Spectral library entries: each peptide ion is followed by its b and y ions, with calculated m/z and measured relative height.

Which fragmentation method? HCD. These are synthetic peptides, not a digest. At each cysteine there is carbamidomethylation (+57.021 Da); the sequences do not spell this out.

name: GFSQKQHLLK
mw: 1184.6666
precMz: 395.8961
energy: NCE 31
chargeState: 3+
peakList:
  - mz: 147.113
    intensity: 72
    assignment: "y(1)"
  - mz: 205.097
    intensity: 28
    assignment: "b(2)"
  - mz: 255.674
    intensity: 3
    assignment: "y(4) 2+"
  - mz: 260.197
    intensity: 31
    assignment: "y(2)"
  - mz: 373.281
    intensity: 17
    assignment: "y(3)"
  - mz: 383.750
    intensity: 16
    assignment: "y(6) 2+"
  - mz: 491.296
    intensity: 100
    assignment: "y(8) 2+"
  - mz: 510.340
    intensity: 21
    assignment: "y(4)"
  - mz: 638.398
    intensity: 19
    assignment: "y(5)"
  - mz: 766.493
    intensity: 44
    assignment: "y(6)"
  - mz: 813.400
    intensity: 4
    assignment: "b(7)"

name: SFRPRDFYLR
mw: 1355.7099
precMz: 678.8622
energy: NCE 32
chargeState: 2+
peakList:
  - mz: 175.119
    intensity: 60
    assignment: "y(1)"
  - mz: 235.108
    intensity: 7
    assignment: "b(2)"
  - mz: 288.203
    intensity: 4
    assignment: "y(2)"
  - mz: 380.198
    intensity: 14
    assignment: "b(6) 2+"
  - mz: 391.209
    intensity: 35
    assignment: "b(3)"
  - mz: 451.266
    intensity: 2
    assignment: "y(3)"
  - mz: 483.761
    intensity: 6
    assignment: "y(7) 2+"
  - mz: 535.264
    intensity: 3
    assignment: "b(8) 2+"
  - mz: 561.812
    intensity: 6
    assignment: "y(8) 2+"
  - mz: 591.806
    intensity: 15
    assignment: "b(9) 2+"
  - mz: 598.335
    intensity: 100
    assignment: "y(4)"
  - mz: 644.363
    intensity: 18
    assignment: "b(5)"
  - mz: 713.362
    intensity: 27
    assignment: "y(5)"
  - mz: 759.390
    intensity: 30
    assignment: "b(6)"
  - mz: 906.458
    intensity: 6
    assignment: "b(7)"
  - mz: 966.516
    intensity: 19
    assignment: "y(7)"
  - mz: 1069.521
    intensity: 3
    assignment: "b(8)"
  - mz: 1182.605
    intensity: 13
    assignment: "b(9)"

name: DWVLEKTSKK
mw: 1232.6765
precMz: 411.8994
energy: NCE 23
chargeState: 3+
peakList:
  - mz: 147.113
    intensity: 5
    assignment: "y(1)"
  - mz: 232.147
    intensity: 1
    assignment: "y(4) 2+"
  - mz: 275.208
    intensity: 1
    assignment: "y(2)"
  - mz: 296.195
    intensity: 2
    assignment: "y(5) 2+"
  - mz: 302.114
    intensity: 22
    assignment: "b(2)"
  - mz: 360.716
    intensity: 3
    assignment: "y(6) 2+"
  - mz: 362.240
    intensity: 1
    assignment: "y(3)"
  - mz: 386.205
    intensity: 2
    assignment: "b(6) 2+"
  - mz: 401.182
    intensity: 3
    assignment: "b(3)"
  - mz: 417.258
    intensity: 29
    assignment: "y(7) 2+"
  - mz: 463.287
    intensity: 3
    assignment: "y(4)"
  - mz: 466.792
    intensity: 100
    assignment: "y(8) 2+"
  - mz: 514.266
    intensity: 1
    assignment: "b(4)"
  - mz: 559.832
    intensity: 6
    assignment: "y(9) 2+"
  - mz: 591.382
    intensity: 2
    assignment: "y(5)"
  - mz: 720.425
    intensity: 4
    assignment: "y(6)"
  - mz: 833.509
    intensity: 1
    assignment: "y(7)"

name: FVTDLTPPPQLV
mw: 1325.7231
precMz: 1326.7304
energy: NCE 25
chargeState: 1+
peakList:
  - mz: 247.144
    intensity: 1
    assignment: "b(2)"
  - mz: 348.192
    intensity: 1
    assignment: "b(3)"
  - mz: 456.282
    intensity: 3
    assignment: "y(4)"
  - mz: 463.219
    intensity: 1
    assignment: "b(4)"
  - mz: 553.334
    intensity: 7
    assignment: "y(5)"
  - mz: 576.303
    intensity: 1
    assignment: "b(5)"
  - mz: 650.387
    intensity: 100
    assignment: "y(6)"
  - mz: 677.350
    intensity: 2
    assignment: "b(6)"
  - mz: 751.435
    intensity: 3
    assignment: "y(7)"
  - mz: 774.403
    intensity: 1
    assignment: "b(7)"
  - mz: 871.456
    intensity: 1
    assignment: "b(8)"
  - mz: 968.509
    intensity: 1
    assignment: "b(9)"
  - mz: 1080.594
    intensity: 1
    assignment: "y(10)"
  - mz: 1096.567
    intensity: 1
    assignment: "b(10)"
  - mz: 1209.651
    intensity: 1
    assignment: "b(11)"

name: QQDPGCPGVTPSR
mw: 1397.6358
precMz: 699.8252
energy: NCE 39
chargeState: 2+
peakList:
  - mz: 175.119
    intensity: 16
    assignment: "y(1)"
  - mz: 257.124
    intensity: 4
    assignment: "b(2)"
  - mz: 262.151
    intensity: 1
    assignment: "y(2)"
  - mz: 357.201
    intensity: 2
    assignment: "y(7) 2+"
  - mz: 359.204
    intensity: 27
    assignment: "y(3)"
  - mz: 372.151
    intensity: 1
    assignment: "b(3)"
  - mz: 460.251
    intensity: 21
    assignment: "y(4)"
  - mz: 514.253
    intensity: 1
    assignment: "y(10) 2+"
  - mz: 526.226
    intensity: 1
    assignment: "b(5)"
  - mz: 559.320
    intensity: 4
    assignment: "y(5)"
  - mz: 616.341
    intensity: 10
    assignment: "y(6)"
  - mz: 713.394
    intensity: 100
    assignment: "y(7)"
  - mz: 873.425
    intensity: 10
    assignment: "y(8)"
  - mz: 930.446
    intensity: 17
    assignment: "y(9)"
  - mz: 1027.499
    intensity: 98
    assignment: "y(10)"
  - mz: 1142.526
    intensity: 8
    assignment: "y(11)"

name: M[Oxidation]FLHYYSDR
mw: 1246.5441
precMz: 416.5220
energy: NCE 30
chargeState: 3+
peakList:
  - mz: 175.119
    intensity: 45
    assignment: "y(1)"
  - mz: 270.624
    intensity: 1
    assignment: "y(4) 2+"
  - mz: 273.131
    intensity: 4
    assignment: "b(4) 2+"
  - mz: 290.146
    intensity: 8
    assignment: "y(2)"
  - mz: 295.111
    intensity: 2
    assignment: "b(2)"
  - mz: 352.156
    intensity: 4
    assignment: "y(5) 2+"
  - mz: 377.178
    intensity: 95
    assignment: "y(3)"
  - mz: 408.195
    intensity: 11
    assignment: "b(3)"
  - mz: 420.685
    intensity: 39
    assignment: "y(6) 2+"
  - mz: 436.194
    intensity: 9
    assignment: "b(6) 2+"
  - mz: 477.227
    intensity: 10
    assignment: "y(7) 2+"
  - mz: 540.241
    intensity: 100
    assignment: "y(4)"
  - mz: 545.254
    intensity: 2
    assignment: "b(4)"
  - mz: 550.762
    intensity: 2
    assignment: "y(8) 2+"
  - mz: 703.305
    intensity: 72
    assignment: "y(5)"
  - mz: 840.363
    intensity: 8
    assignment: "y(6)"

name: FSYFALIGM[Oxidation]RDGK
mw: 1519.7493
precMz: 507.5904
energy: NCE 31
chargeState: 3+
peakList:
  - mz: 147.113
    intensity: 10
    assignment: "y(1)"
  - mz: 204.134
    intensity: 36
    assignment: "y(2)"
  - mz: 235.108
    intensity: 40
    assignment: "b(2)"
  - mz: 319.161
    intensity: 4
    assignment: "y(3)"
  - mz: 340.163
    intensity: 5
    assignment: "y(6) 2+"
  - mz: 396.705
    intensity: 14
    assignment: "y(7) 2+"
  - mz: 398.171
    intensity: 22
    assignment: "b(3)"
  - mz: 453.247
    intensity: 22
    assignment: "y(8) 2+"
  - mz: 475.262
    intensity: 5
    assignment: "y(4)"
  - mz: 488.766
    intensity: 53
    assignment: "y(9) 2+"
  - mz: 562.300
    intensity: 75
    assignment: "y(10) 2+"
  - mz: 622.298
    intensity: 7
    assignment: "y(5)"
  - mz: 643.832
    intensity: 73
    assignment: "y(11) 2+"
  - mz: 679.319
    intensity: 100
    assignment: "y(6)"
  - mz: 687.348
    intensity: 82
    assignment: "y(12) 2+"
  - mz: 792.403
    intensity: 56
    assignment: "y(7)"
  - mz: 905.487
    intensity: 26
    assignment: "y(8)"
  - mz: 976.524
    intensity: 25
    assignment: "y(9)"
  - mz: 1123.593
    intensity: 9
    assignment: "y(10)"

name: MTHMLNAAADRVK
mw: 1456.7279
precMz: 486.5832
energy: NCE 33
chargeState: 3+
peakList:
  - mz: 147.113
    intensity: 7
    assignment: "y(1)"
  - mz: 201.645
    intensity: 6
    assignment: "y(3) 2+"
  - mz: 233.095
    intensity: 5
    assignment: "b(2)"
  - mz: 246.181
    intensity: 2
    assignment: "y(2)"
  - mz: 251.101
    intensity: 1
    assignment: "b(4) 2+"
  - mz: 259.158
    intensity: 1
    assignment: "y(4) 2+"
  - mz: 294.677
    intensity: 15
    assignment: "y(5) 2+"
  - mz: 307.643
    intensity: 1
    assignment: "b(5) 2+"
  - mz: 330.195
    intensity: 16
    assignment: "y(6) 2+"
  - mz: 364.665
    intensity: 8
    assignment: "b(6) 2+"
  - mz: 365.714
    intensity: 8
    assignment: "y(7) 2+"
  - mz: 370.154
    intensity: 26
    assignment: "b(3)"
  - mz: 400.183
    intensity: 6
    assignment: "b(7) 2+"
  - mz: 402.282
    intensity: 18
    assignment: "y(3)"
  - mz: 422.735
    intensity: 4
    assignment: "y(8) 2+"
  - mz: 435.702
    intensity: 1
    assignment: "b(8) 2+"
  - mz: 479.277
    intensity: 4
    assignment: "y(9) 2+"
  - mz: 501.195
    intensity: 13
    assignment: "b(4)"
  - mz: 517.309
    intensity: 28
    assignment: "y(4)"
  - mz: 544.798
    intensity: 8
    assignment: "y(10) 2+"
  - mz: 588.346
    intensity: 100
    assignment: "y(5)"
  - mz: 606.784
    intensity: 2
    assignment: "b(11) 2+"
  - mz: 613.327
    intensity: 17
    assignment: "y(11) 2+"
  - mz: 614.279
    intensity: 10
    assignment: "b(5)"
  - mz: 656.318
    intensity: 1
    assignment: "b(12) 2+"
  - mz: 659.383
    intensity: 41
    assignment: "y(6)"
  - mz: 663.851
    intensity: 8
    assignment: "y(12) 2+"
  - mz: 728.322
    intensity: 15
    assignment: "b(6)"
  - mz: 730.421
    intensity: 13
    assignment: "y(7)"
  - mz: 799.359
    intensity: 17
    assignment: "b(7)"
  - mz: 844.464
    intensity: 8
    assignment: "y(8)"
  - mz: 870.396
    intensity: 2
    assignment: "b(8)"
  - mz: 957.548
    intensity: 7
    assignment: "y(9)"
  - mz: 1088.588
    intensity: 5
    assignment: "y(10)"

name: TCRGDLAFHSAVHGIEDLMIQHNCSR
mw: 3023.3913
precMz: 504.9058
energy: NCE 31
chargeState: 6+
peakList:
  - mz: 175.119
    intensity: 7
    assignment: "y(1)"
  - mz: 209.597
    intensity: 1
    assignment: "b(3) 2+"
  - mz: 225.099
    intensity: 2
    assignment: "y(5) 3+"
  - mz: 262.151
    intensity: 8
    assignment: "y(2)"
  - mz: 295.621
    intensity: 2
    assignment: "b(5) 2+"
  - mz: 305.480
    intensity: 1
    assignment: "y(7) 3+"
  - mz: 337.145
    intensity: 33
    assignment: "y(5) 2+"
  - mz: 352.163
    intensity: 2
    assignment: "b(6) 2+"
  - mz: 401.175
    intensity: 15
    assignment: "y(6) 2+"
  - mz: 422.182
    intensity: 15
    assignment: "y(3)"
  - mz: 457.717
    intensity: 46
    assignment: "y(7) 2+"
  - mz: 484.898
    intensity: 17
    assignment: "b(13) 3+"
  - mz: 503.905
    intensity: 27
    assignment: "b(14) 3+"
  - mz: 523.237
    intensity: 43
    assignment: "y(8) 2+"
  - mz: 529.745
    intensity: 11
    assignment: "b(9) 2+"
  - mz: 536.225
    intensity: 51
    assignment: "y(4)"
  - mz: 541.600
    intensity: 6
    assignment: "b(15) 3+"
  - mz: 570.600
    intensity: 5
    assignment: "y(14) 3+"
  - mz: 573.261
    intensity: 7
    assignment: "b(10) 2+"
  - mz: 579.779
    intensity: 9
    assignment: "y(9) 2+"
  - mz: 584.614
    intensity: 12
    assignment: "b(16) 3+"
  - mz: 590.235
    intensity: 14
    assignment: "b(5)"
  - mz: 608.780
    intensity: 18
    assignment: "b(11) 2+"
  - mz: 622.957
    intensity: 100
    assignment: "b(17) 3+"
  - mz: 627.302
    intensity: 5
    assignment: "y(16) 3+"
  - mz: 637.292
    intensity: 11
    assignment: "y(10) 2+"
  - mz: 656.312
    intensity: 6
    assignment: "y(17) 3+"
  - mz: 658.314
    intensity: 29
    assignment: "b(12) 2+"
  - mz: 660.651
    intensity: 5
    assignment: "b(18) 3+"
  - mz: 673.283
    intensity: 85
    assignment: "y(5)"
  - mz: 701.814
    intensity: 20
    assignment: "y(11) 2+"
  - mz: 701.999
    intensity: 2
    assignment: "y(18) 3+"
  - mz: 703.319
    intensity: 8
    assignment: "b(6)"
  - mz: 726.844
    intensity: 6
    assignment: "b(13) 2+"
  - mz: 755.354
    intensity: 13
    assignment: "b(14) 2+"
  - mz: 758.356
    intensity: 2
    assignment: "y(12) 2+"
  - mz: 774.356
    intensity: 16
    assignment: "b(7)"
  - mz: 786.867
    intensity: 7
    assignment: "y(13) 2+"
  - mz: 801.342
    intensity: 39
    assignment: "y(6)"
  - mz: 914.426
    intensity: 13
    assignment: "y(7)"
  - mz: 921.425
    intensity: 16
    assignment: "b(8)"
  - mz: 933.931
    intensity: 15
    assignment: "b(17) 2+"
  - mz: 940.449
    intensity: 4
    assignment: "y(16) 2+"
  - mz: 990.473
    intensity: 2
    assignment: "b(18) 2+"
  - mz: 1045.467
    intensity: 5
    assignment: "y(8)"
  - mz: 1315.621
    intensity: 2
    assignment: "b(12)"

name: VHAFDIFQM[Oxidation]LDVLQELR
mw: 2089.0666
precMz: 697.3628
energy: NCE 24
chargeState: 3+
peakList:
  - mz: 237.135
    intensity: 13
    assignment: "b(2)"
  - mz: 417.246
    intensity: 16
    assignment: "y(3)"
  - mz: 479.743
    intensity: 33
    assignment: "b(8) 2+"
  - mz: 493.287
    intensity: 13
    assignment: "y(8) 2+"
  - mz: 545.304
    intensity: 47
    assignment: "y(4)"
  - mz: 553.260
    intensity: 100
    assignment: "b(9) 2+"
  - mz: 630.834
    intensity: 23
    assignment: "y(10) 2+"
  - mz: 658.388
    intensity: 61
    assignment: "y(5)"
  - mz: 667.316
    intensity: 47
    assignment: "b(11) 2+"
  - mz: 683.351
    intensity: 55
    assignment: "b(6)"
  - mz: 704.369
    intensity: 17
    assignment: "y(11) 2+"
  - mz: 716.850
    intensity: 20
    assignment: "b(12) 2+"
  - mz: 757.457
    intensity: 33
    assignment: "y(6)"
  - mz: 830.420
    intensity: 31
    assignment: "b(7)"
  - mz: 872.484
    intensity: 85
    assignment: "y(7)"
  - mz: 958.478
    intensity: 27
    assignment: "b(8)"
  - mz: 958.485
    intensity: 27
    assignment: "b(16) 2+"
  - mz: 985.568
    intensity: 30
    assignment: "y(8)"
  - mz: 1105.514
    intensity: 15
    assignment: "b(9)"
  - mz: 1132.603
    intensity: 25
    assignment: "y(9)"
  - mz: 1333.625
    intensity: 18
    assignment: "b(11)"

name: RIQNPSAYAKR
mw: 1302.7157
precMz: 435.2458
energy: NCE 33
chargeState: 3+
peakList:
  - mz: 175.119
    intensity: 22
    assignment: "y(1)"
  - mz: 187.629
    intensity: 1
    assignment: "y(3) 2+"
  - mz: 199.629
    intensity: 1
    assignment: "b(3) 2+"
  - mz: 256.651
    intensity: 3
    assignment: "b(4) 2+"
  - mz: 269.161
    intensity: 6
    assignment: "y(4) 2+"
  - mz: 270.192
    intensity: 9
    assignment: "b(2)"
  - mz: 303.214
    intensity: 6
    assignment: "y(2)"
  - mz: 304.679
    intensity: 2
    assignment: "y(5) 2+"
  - mz: 305.177
    intensity: 2
    assignment: "b(5) 2+"
  - mz: 348.195
    intensity: 1
    assignment: "y(6) 2+"
  - mz: 348.693
    intensity: 1
    assignment: "b(6) 2+"
  - mz: 374.251
    intensity: 21
    assignment: "y(3)"
  - mz: 396.722
    intensity: 9
    assignment: "y(7) 2+"
  - mz: 398.251
    intensity: 30
    assignment: "b(3)"
  - mz: 512.294
    intensity: 100
    assignment: "b(4)"
  - mz: 537.314
    intensity: 40
    assignment: "y(4)"
  - mz: 608.352
    intensity: 60
    assignment: "y(5)"
  - mz: 609.347
    intensity: 18
    assignment: "b(5)"
  - mz: 695.383
    intensity: 32
    assignment: "y(6)"
  - mz: 696.379
    intensity: 15
    assignment: "b(6)"
  - mz: 767.416
    intensity: 7
    assignment: "b(7)"
  - mz: 792.436
    intensity: 9
    assignment: "y(7)"
  - mz: 906.479
    intensity: 1
    assignment: "y(8)"

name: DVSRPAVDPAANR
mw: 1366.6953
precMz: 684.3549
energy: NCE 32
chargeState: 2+
peakList:
  - mz: 175.119
    intensity: 6
    assignment: "y(1)"
  - mz: 215.103
    intensity: 3
    assignment: "b(2)"
  - mz: 302.135
    intensity: 1
    assignment: "b(3)"
  - mz: 455.741
    intensity: 3
    assignment: "y(9) 2+"
  - mz: 458.236
    intensity: 9
    assignment: "b(4)"
  - mz: 469.241
    intensity: 2
    assignment: "b(9) 2+"
  - mz: 504.759
    intensity: 1
    assignment: "b(10) 2+"
  - mz: 528.289
    intensity: 100
    assignment: "y(5)"
  - mz: 533.791
    intensity: 1
    assignment: "y(10) 2+"
  - mz: 577.307
    intensity: 1
    assignment: "y(11) 2+"
  - mz: 626.841
    intensity: 15
    assignment: "y(12) 2+"
  - mz: 643.316
    intensity: 2
    assignment: "y(6)"
  - mz: 725.394
    intensity: 7
    assignment: "b(7)"
  - mz: 742.384
    intensity: 1
    assignment: "y(7)"
  - mz: 840.421
    intensity: 77
    assignment: "b(8)"
  - mz: 910.474
    intensity: 14
    assignment: "y(9)"
  - mz: 1008.511
    intensity: 1
    assignment: "b(10)"
  - mz: 1079.548
    intensity: 2
    assignment: "b(11)"
  - mz: 1193.591
    intensity: 2
    assignment: "b(12)"

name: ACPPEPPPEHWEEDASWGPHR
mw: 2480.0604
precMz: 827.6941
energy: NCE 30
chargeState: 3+
peakList:
  - mz: 175.119
    intensity: 5
    assignment: "y(1)"
  - mz: 232.075
    intensity: 32
    assignment: "b(2)"
  - mz: 409.231
    intensity: 3
    assignment: "y(3)"
  - mz: 466.252
    intensity: 14
    assignment: "y(4)"
  - mz: 652.331
    intensity: 5
    assignment: "y(5)"
  - mz: 685.300
    intensity: 10
    assignment: "y(11) 2+"
  - mz: 739.363
    intensity: 11
    assignment: "y(6)"
  - mz: 753.829
    intensity: 10
    assignment: "y(12) 2+"
  - mz: 810.401
    intensity: 23
    assignment: "y(7)"
  - mz: 866.877
    intensity: 5
    assignment: "y(14) 2+"
  - mz: 915.403
    intensity: 19
    assignment: "y(15) 2+"
  - mz: 925.427
    intensity: 4
    assignment: "y(8)"
  - mz: 963.930
    intensity: 100
    assignment: "y(16) 2+"
  - mz: 1028.451
    intensity: 4
    assignment: "y(17) 2+"
  - mz: 1054.470
    intensity: 11
    assignment: "y(9)"
  - mz: 1076.977
    intensity: 12
    assignment: "y(18) 2+"
  - mz: 1125.504
    intensity: 70
    assignment: "y(19) 2+"
  - mz: 1183.513
    intensity: 15
    assignment: "y(10)"

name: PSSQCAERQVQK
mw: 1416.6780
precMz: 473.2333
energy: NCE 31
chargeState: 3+
peakList:
  - mz: 147.113
    intensity: 30
    assignment: "y(1)"
  - mz: 185.092
    intensity: 11
    assignment: "b(2)"
  - mz: 275.171
    intensity: 7
    assignment: "y(2)"
  - mz: 522.730
    intensity: 12
    assignment: "b(9) 2+"
  - mz: 572.264
    intensity: 9
    assignment: "b(10) 2+"
  - mz: 573.788
    intensity: 10
    assignment: "y(9) 2+"
  - mz: 617.304
    intensity: 45
    assignment: "y(10) 2+"
  - mz: 660.820
    intensity: 100
    assignment: "y(11) 2+"